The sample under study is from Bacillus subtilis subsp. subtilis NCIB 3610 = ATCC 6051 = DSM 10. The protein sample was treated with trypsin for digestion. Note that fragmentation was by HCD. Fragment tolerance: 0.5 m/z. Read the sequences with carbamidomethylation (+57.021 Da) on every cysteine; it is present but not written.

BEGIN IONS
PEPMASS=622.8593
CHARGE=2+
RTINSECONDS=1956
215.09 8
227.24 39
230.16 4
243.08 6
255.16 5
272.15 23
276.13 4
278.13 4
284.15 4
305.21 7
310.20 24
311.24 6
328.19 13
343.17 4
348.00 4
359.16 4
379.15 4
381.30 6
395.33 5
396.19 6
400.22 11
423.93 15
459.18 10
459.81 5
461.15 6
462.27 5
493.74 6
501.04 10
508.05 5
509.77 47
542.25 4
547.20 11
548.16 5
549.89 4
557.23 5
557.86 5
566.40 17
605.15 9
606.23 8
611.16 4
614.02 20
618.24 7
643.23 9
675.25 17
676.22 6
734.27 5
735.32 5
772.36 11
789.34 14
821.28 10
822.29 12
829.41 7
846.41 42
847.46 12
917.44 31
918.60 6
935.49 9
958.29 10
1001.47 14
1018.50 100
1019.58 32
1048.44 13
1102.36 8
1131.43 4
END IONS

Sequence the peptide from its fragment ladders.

The precursor appears at m/z 622.8593 with charge 2+; its neutral mass is 1243.704 Da.

y series read C-terminus first; origin at water plus a proton (19.018):
y2 272.15: +253.13 = perhaps P + R (order unknown)
y3 400.22: +128.07 = K/Q
y4 547.20: +146.98 = F
y5 618.24: +71.04 = A
y6 675.25: +57.01 = G
y7 789.34: +114.09 = N
y8 846.41: +57.07 = G
y9 917.44: +71.03 = A
y10 1018.50: +101.06 = T
From the final y ion to the full peptide (MH+): 226.21 = perhaps E + P, or L/I + L/I (order unknown)

The b ions, taken from the N-terminus, build up from a proton (1.007):
b2 227.24: +226.23 = perhaps E + P, or L/I + L/I (order unknown)
b3 328.19: +100.95 = T

That gives [gap 226.23]TAGNGAF(K/Q)[gap 253.13]; these steps do not settle the rest.

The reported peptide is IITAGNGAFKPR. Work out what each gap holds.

Gap 226.23 -> II (226.168)
Gap 253.13 -> PR (253.154)
Peptide mass: 1243.704 Da (calculated).

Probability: 0.99
Identified fragments: b2 227.24, y2-NH3 255.16, y2 272.15, b3-H2O 310.20, b3 328.19, b4-H2O 381.30, y7 2+ 395.33, y3 400.22, y8 2+ 423.93, y9 2+ 459.18, y10 2+ 509.77, a6 542.25, y4 547.20, y4 13C 548.16, y11 2+ 566.40, precursor-H2O 2+ 614.02, y5 618.24, y6 675.25, y6 13C 676.22, y7-NH3 772.36, y7 789.34, y8-NH3 829.41, y8 846.41, y8 13C 847.46, y9 917.44, y9 13C 918.60, y10-NH3 1001.47, y10 1018.50, y10 13C 1019.58